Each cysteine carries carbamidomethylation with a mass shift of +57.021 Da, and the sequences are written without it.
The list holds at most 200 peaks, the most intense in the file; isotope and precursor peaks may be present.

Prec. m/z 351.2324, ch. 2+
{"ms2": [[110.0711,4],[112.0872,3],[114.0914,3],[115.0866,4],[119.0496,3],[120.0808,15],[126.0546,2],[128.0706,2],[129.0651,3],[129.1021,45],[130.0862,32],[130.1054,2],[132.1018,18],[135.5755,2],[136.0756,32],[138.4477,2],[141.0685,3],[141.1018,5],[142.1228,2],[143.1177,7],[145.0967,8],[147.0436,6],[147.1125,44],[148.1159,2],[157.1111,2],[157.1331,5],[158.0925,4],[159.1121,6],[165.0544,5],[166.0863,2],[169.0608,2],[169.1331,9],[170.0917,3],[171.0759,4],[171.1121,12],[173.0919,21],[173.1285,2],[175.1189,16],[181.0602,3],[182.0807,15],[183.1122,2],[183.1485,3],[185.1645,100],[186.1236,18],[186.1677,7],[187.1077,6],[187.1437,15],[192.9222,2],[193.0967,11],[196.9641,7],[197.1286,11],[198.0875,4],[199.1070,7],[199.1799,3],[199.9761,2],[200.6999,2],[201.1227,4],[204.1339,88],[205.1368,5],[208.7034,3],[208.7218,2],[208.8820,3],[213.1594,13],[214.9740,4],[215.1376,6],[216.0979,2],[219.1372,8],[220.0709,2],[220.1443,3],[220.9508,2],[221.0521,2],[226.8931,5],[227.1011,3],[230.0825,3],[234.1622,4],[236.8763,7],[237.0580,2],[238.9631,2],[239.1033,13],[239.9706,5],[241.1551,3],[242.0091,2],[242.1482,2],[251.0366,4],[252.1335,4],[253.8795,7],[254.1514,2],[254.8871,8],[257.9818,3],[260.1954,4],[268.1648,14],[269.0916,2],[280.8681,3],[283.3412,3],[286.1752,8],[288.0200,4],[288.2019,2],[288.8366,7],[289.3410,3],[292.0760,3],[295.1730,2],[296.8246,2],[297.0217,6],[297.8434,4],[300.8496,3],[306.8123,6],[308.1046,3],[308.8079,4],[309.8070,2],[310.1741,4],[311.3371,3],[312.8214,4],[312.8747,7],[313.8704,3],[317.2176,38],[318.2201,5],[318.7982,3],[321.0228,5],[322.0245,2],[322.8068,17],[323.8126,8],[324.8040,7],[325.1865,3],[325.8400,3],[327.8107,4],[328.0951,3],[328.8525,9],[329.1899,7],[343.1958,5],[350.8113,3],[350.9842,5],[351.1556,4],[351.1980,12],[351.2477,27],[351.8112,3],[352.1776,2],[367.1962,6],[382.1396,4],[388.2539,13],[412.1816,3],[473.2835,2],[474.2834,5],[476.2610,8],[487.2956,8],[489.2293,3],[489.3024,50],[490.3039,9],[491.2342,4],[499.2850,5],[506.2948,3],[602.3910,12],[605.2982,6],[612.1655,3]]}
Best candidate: VITAIGK (very strong)
Molecular formula: C32H60N8O9; Error: +2.7 ppm; Intensity explained: 43%; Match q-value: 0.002; Observed mass: 700.450 Da; Residues the ladder does not order: none
Assigned peaks:
  129.1021 y1-H2O
  130.0862 y1-NH3
  130.1054 y1-H2O 13C
  147.1125 y1
  148.1159 y1 13C
  185.1645 a2
  186.1236 y2-H2O
  186.1677 a2 13C
  187.1077 y2-NH3
  204.1339 y2
  205.1368 y2 13C
  213.1594 b2
  242.1482 internal AIG
  268.1648 internal ITA-H2O
  286.1752 internal ITA
  317.2176 y3
  318.2201 y3 13C
  343.1958 internal TAIG
  388.2539 y4
  489.3024 y5
  490.3039 y5 13C
  602.3910 y6

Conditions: Cleavage enzyme: trypsin. Measured on Q Exactive (HCD).